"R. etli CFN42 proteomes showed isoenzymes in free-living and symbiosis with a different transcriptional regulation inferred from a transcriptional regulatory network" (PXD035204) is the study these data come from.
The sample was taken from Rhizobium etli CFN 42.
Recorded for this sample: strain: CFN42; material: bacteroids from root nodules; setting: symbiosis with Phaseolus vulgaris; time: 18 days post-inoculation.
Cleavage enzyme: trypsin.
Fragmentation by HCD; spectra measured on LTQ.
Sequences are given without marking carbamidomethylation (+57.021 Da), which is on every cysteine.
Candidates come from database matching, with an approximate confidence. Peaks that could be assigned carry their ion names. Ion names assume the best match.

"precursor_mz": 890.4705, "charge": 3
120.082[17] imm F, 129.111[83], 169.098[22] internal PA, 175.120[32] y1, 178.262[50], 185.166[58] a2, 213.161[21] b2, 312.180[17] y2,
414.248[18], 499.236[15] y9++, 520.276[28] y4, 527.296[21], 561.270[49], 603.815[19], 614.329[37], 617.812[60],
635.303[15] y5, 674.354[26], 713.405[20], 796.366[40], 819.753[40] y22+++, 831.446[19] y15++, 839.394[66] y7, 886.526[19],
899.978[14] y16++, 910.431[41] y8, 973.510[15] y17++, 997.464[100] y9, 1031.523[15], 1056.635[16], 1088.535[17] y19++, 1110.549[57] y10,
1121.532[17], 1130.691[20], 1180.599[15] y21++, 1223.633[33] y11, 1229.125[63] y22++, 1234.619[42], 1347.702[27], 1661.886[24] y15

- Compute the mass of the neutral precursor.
  2668.390 Da, obtained as 3 × (m/z − 1.00728).

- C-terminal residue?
  Arginine (R).

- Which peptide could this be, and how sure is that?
  VLPALDDFHPDLIIISAGFDAHHR (prob. 0.99)